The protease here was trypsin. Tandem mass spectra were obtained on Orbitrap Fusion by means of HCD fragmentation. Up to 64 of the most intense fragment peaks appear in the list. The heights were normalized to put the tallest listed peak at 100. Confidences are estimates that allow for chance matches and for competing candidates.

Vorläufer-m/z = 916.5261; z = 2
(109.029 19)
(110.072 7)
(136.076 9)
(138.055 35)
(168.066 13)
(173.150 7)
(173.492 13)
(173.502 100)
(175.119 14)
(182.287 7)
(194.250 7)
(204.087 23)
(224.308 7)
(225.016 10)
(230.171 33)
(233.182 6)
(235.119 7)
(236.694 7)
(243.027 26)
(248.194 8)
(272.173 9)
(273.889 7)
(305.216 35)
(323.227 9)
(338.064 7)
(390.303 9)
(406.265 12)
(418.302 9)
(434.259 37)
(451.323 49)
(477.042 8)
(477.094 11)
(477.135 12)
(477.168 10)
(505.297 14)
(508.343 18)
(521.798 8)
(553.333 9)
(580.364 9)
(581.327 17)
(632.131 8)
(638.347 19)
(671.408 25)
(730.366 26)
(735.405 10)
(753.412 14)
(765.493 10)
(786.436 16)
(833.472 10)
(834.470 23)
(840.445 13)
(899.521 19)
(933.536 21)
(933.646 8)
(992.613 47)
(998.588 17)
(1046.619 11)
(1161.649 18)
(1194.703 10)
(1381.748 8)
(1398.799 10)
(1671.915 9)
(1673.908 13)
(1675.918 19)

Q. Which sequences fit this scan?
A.
- (tmtpro)-EFGPVVIDYGK(tmtpro) - near certain, 99%

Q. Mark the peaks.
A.
451.323 y1
508.343 y2
671.408 y3
786.436 y4
899.521 y5
998.588 y6
1194.703 y8
1398.799 y10
434.259 b1
581.327 b2
638.347 b3
735.405 b4
834.470 b5
933.536 b6
1046.619 b7
1161.649 b8
1381.748 b10
406.265 a1
553.333 a2
136.076 Y immonium
305.216 tag ion